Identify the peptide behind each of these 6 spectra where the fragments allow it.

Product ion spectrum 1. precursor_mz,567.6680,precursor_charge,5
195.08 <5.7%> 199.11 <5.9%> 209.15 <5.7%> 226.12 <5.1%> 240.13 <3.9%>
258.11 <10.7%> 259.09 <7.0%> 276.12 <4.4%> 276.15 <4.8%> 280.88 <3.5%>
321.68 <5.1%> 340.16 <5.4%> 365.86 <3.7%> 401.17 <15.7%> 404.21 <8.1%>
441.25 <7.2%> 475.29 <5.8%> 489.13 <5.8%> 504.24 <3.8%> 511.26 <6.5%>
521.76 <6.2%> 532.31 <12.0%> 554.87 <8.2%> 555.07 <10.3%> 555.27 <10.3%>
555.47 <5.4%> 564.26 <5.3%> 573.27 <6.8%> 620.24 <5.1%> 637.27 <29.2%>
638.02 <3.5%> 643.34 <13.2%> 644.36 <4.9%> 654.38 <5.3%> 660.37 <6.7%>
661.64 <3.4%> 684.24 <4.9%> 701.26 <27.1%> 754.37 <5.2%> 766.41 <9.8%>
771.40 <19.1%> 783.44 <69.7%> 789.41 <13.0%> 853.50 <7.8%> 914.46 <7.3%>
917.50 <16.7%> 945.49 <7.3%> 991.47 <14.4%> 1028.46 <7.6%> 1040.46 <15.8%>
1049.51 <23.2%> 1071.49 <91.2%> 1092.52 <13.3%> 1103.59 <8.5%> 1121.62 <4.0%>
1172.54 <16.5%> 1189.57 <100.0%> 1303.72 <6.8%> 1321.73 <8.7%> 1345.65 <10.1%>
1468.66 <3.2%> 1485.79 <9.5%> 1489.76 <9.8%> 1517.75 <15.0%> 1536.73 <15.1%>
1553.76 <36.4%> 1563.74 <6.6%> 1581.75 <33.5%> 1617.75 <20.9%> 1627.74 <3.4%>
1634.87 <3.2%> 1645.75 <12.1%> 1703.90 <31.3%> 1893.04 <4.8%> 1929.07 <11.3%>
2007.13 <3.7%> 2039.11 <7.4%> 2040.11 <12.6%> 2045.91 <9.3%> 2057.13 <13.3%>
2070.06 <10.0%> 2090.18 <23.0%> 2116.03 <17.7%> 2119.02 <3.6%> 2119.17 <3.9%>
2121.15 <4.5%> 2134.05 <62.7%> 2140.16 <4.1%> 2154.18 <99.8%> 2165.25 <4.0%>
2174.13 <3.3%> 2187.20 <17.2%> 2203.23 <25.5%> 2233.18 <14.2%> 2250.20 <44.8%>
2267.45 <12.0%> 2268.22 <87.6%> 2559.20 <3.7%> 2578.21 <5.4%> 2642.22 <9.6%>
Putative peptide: KMM(diox)YDQRQKSM(ox)GLPTSDEQKKQE
Confidence in the match: 0.20
Alternative assignments: KM(diox)MYDQRQKSM(ox)GLPTSDEQKKQE (0.15)
The peaks do not settle the modification site.
Precursor neutral mass: 2833.304 Da
Interpreted peaks (first sequence): 258.11 = y2-H2O, 259.09 = y2-NH3, 276.12 = y2, 321.68 = y5-H2O^2, 401.17 = int. PTSD, 404.21 = y3, 532.31 = y4, 554.87 = p-CH4SO^5, 555.07 = p-CH4SO^5 13C, 564.26 = p-NH3^5, 643.34 = y5-NH3, 660.37 = y5, 684.24 = b5-NH3, 701.26 = b5, 771.40 = y6-H2O, 789.41 = y6, 991.47 = y8, 1092.52 = y9, 1172.54 = y10-NH3, 1189.57 = y10, 1468.66 = b12-CH4SO, 1581.75 = b13-CH4SO, 1617.75 = a13, 1627.74 = b13-H2O, 1645.75 = b13, 2045.91 = b17, 2070.06 = y18-CH4SO, 2116.03 = y18-H2O, 2134.05 = y18, 2559.20 = b21, 2642.22 = y22-CH4SO

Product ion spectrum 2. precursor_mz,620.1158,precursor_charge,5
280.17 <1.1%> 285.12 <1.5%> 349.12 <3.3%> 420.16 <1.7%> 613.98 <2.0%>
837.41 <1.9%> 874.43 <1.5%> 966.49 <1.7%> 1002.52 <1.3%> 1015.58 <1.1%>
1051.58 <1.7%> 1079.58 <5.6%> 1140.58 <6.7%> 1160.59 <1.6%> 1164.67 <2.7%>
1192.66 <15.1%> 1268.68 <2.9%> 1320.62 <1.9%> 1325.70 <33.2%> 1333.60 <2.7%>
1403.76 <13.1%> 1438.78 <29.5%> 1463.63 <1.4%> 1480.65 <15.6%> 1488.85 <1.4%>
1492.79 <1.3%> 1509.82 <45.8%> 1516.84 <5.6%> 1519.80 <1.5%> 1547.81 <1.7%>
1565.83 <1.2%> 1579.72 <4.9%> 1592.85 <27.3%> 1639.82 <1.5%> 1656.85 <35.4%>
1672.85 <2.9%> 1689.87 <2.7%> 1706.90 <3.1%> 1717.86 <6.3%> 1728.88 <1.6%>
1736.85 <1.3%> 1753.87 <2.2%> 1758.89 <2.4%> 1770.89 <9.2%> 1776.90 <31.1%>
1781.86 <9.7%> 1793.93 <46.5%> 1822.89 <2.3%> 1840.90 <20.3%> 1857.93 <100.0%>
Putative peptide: IAC(cam)RKAHEILPNLVC(cam)C(cam)SAKNLRDIDE selected as M+1
Confidence in the match: 0.90
From protein: T-complex protein 1 subunit theta (CCT8, P50990); Position in protein: 134-159; Protein's organism: Homo sapiens; Precursor neutral mass: 3095.543 Da (M+1 peak)
Interpreted peaks: 874.43 = y7, 966.49 = b8, 1002.52 = y8, 1051.58 = a9, 1079.58 = b9, 1160.59 = y10, 1164.67 = a10, 1192.66 = b10, 1320.62 = y11, 1403.76 = b12, 1463.63 = y12-NH3, 1480.65 = y12, 1488.85 = a13, 1516.84 = b13, 1579.72 = y13

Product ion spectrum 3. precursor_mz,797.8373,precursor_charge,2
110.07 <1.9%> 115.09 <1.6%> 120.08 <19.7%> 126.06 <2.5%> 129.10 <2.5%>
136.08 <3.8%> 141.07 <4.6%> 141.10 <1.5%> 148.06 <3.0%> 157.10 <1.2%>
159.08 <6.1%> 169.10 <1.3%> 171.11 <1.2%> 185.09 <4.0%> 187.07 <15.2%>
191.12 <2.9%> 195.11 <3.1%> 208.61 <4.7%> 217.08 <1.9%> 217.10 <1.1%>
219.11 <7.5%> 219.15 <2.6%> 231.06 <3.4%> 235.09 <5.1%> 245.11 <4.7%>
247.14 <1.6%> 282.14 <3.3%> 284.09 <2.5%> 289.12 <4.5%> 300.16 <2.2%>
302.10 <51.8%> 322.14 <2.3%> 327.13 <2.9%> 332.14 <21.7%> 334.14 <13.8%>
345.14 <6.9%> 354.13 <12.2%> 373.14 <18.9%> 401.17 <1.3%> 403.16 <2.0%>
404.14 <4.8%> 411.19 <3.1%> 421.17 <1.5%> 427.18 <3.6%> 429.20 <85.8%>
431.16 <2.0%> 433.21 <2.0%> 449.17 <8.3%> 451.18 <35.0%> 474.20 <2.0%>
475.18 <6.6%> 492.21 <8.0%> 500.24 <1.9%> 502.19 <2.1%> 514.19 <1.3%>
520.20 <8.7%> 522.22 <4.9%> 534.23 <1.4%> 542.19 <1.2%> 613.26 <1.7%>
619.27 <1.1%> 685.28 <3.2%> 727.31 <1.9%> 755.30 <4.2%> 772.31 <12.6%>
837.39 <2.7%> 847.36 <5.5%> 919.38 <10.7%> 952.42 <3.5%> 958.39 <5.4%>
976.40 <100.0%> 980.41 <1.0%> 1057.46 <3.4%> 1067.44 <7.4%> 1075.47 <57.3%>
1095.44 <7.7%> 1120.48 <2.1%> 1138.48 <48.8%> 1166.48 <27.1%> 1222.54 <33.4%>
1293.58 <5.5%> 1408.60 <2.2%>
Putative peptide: no confident match
Precursor neutral mass: 1593.660 Da

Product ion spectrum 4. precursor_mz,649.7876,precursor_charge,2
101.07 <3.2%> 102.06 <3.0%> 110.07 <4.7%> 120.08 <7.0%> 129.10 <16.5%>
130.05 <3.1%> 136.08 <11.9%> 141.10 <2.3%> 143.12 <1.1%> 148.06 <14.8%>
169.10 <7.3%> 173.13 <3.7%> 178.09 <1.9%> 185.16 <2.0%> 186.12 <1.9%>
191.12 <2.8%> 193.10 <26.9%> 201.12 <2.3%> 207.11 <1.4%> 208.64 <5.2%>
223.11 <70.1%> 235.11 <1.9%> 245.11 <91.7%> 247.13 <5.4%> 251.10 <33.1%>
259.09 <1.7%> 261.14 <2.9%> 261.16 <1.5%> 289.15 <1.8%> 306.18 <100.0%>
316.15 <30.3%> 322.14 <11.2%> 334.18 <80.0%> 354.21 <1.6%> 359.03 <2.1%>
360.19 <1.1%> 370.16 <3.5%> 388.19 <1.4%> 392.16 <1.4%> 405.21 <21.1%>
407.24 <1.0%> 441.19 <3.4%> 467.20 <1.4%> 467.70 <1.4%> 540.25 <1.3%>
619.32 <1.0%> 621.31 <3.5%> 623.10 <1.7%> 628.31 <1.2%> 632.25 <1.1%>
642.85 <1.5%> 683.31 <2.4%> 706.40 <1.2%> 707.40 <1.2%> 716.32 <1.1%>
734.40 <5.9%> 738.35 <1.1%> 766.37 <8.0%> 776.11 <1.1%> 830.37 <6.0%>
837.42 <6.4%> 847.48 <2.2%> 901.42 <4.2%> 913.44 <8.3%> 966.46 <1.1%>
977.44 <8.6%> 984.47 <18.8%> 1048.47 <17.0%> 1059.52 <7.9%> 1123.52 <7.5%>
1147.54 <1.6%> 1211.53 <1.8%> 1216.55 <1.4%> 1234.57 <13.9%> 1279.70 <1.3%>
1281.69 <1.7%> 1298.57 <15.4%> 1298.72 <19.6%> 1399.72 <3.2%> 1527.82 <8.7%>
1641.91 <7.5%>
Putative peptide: no confident match
Precursor neutral mass: 1297.561 Da

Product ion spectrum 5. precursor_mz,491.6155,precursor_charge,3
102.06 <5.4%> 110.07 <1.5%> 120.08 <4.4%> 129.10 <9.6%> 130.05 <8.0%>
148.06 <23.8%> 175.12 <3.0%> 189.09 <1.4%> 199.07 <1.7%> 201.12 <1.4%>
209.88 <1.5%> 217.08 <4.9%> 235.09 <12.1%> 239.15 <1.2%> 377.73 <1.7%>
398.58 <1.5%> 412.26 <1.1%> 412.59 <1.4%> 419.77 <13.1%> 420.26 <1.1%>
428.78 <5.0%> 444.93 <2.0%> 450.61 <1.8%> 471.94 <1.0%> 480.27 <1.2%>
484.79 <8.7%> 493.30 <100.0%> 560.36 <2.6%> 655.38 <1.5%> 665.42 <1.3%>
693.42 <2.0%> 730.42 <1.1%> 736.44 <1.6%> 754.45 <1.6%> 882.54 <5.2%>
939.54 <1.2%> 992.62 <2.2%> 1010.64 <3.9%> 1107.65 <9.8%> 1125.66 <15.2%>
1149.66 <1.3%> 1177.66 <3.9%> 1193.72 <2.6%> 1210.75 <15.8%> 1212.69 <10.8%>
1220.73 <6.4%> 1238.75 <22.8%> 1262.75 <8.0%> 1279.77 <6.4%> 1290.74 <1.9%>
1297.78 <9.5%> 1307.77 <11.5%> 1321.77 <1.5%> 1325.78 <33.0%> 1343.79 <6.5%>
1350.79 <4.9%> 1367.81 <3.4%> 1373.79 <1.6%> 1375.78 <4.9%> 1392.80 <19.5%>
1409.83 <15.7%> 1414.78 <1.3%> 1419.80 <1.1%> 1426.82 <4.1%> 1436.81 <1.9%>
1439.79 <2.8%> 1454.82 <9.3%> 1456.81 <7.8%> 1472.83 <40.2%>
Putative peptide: FKRKH(cam)KKDISE
Confidence in the match: 0.65
Precursor neutral mass: 1471.825 Da
Interpreted peaks: 102.06 = imm. E, 110.07 = imm. H, 120.08 = imm. F, 130.05 = y1-H2O, 148.06 = y1, 217.08 = y2-H2O, 235.09 = y2, 377.73 = b5^2, 560.36 = b4, 736.44 = b5-H2O, 754.45 = b5, 882.54 = b6, 992.62 = b7-H2O, 1010.64 = b7, 1107.65 = b8-H2O, 1125.66 = b8, 1210.75 = a9, 1220.73 = b9-H2O, 1238.75 = b9, 1297.78 = a10, 1307.77 = b10-H2O, 1325.78 = b10, 1472.83 = p

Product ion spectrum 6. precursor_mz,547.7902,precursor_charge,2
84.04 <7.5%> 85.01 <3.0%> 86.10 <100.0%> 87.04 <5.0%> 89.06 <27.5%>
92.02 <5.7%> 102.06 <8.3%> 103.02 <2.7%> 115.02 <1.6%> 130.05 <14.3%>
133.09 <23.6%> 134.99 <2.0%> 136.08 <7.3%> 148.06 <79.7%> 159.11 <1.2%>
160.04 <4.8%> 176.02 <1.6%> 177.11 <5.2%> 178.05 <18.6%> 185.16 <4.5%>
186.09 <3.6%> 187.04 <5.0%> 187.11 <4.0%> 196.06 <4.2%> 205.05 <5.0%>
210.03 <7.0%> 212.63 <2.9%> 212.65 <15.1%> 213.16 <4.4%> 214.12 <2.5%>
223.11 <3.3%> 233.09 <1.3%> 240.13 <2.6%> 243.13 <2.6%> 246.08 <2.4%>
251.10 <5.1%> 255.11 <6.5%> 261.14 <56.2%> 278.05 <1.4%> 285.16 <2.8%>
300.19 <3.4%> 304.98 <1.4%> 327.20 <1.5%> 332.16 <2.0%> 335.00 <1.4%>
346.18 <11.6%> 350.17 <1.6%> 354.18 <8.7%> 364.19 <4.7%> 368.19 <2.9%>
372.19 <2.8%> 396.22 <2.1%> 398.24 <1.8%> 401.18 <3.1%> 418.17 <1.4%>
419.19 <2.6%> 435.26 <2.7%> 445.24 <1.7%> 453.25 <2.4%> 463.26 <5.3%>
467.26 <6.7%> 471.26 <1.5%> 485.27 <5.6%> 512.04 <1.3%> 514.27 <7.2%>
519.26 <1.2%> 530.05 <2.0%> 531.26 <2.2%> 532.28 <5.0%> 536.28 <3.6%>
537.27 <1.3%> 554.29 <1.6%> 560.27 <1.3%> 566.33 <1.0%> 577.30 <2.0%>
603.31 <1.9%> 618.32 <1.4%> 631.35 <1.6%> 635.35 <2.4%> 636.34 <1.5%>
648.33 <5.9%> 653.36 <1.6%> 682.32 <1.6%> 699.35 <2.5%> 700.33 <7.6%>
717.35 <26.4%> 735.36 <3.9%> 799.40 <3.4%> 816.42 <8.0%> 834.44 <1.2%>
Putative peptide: YSIVNASVLE
Confidence in the match: 0.99
Precursor mass error: +0.3 ppm; From protein: Serine/threonine-protein kinase Sgk3 (SGK3, Q96BR1); Position in protein: 468-477; Protein's organism: Homo sapiens; Precursor neutral mass: 1093.566 Da
Interpreted peaks: 84.04 = imm. E-H2O, 86.10 = imm. L/I, 102.06 = imm. E, 130.05 = y1-H2O, 136.08 = imm. Y, 148.06 = y1, 159.11 = int. SV-CO, 185.16 = int. IV-CO, 186.09 = int. NA, 187.11 = int. SV, 213.16 = int. IV, 214.12 = int. VN, 223.11 = a2, 233.09 = b2-H2O, 243.13 = y2-H2O, 251.10 = b2, 261.14 = y2, 285.16 = int. VNA, 300.19 = int. SIV, 327.20 = int. IVN, 346.18 = b3-H2O, 364.19 = b3, 372.19 = int. VNAS, 398.24 = int. IVNA, 435.26 = a4, 445.24 = b4-H2O, 463.26 = b4, 560.27 = b5-NH3, 577.30 = b5, 648.33 = b6, 717.35 = b7-H2O, 735.36 = b7, 816.42 = b8-H2O, 834.44 = b8

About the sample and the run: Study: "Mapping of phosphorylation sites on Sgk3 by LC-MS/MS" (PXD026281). Organism of origin: Homo sapiens. Proteins were digested with Glu-C. Acquisition was done on Q Exactive. Note that fragments of known charge are reported as if singly charged.